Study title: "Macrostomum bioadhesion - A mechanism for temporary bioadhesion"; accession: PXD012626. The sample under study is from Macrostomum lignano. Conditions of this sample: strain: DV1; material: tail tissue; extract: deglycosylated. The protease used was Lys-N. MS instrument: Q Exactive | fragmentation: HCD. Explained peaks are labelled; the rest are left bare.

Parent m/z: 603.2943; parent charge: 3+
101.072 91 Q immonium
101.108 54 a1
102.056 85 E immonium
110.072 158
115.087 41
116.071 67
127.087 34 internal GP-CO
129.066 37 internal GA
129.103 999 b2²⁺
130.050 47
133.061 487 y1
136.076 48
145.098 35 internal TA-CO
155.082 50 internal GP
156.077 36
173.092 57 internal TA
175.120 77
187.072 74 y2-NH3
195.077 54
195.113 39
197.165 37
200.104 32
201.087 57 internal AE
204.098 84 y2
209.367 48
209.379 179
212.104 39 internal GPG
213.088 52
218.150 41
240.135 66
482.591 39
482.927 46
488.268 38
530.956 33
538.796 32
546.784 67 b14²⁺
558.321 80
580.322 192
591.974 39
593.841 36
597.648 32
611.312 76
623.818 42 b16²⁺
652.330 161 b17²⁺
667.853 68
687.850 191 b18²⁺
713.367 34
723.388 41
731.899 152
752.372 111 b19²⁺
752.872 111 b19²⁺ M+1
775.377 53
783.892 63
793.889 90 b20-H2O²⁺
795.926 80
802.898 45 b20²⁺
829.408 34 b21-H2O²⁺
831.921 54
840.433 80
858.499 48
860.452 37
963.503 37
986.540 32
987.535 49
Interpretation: KKGPGGQGGPGGGGPGGAETAN, 0.90
Elemental formula: C73H118N26O28
Share of listed intensity explained: 55%
Backbone bonds with an ion: 8 of 21
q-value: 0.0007
Observed mass: 1806.861 Da
Stretches of unproven order: G3-G14, P15-G16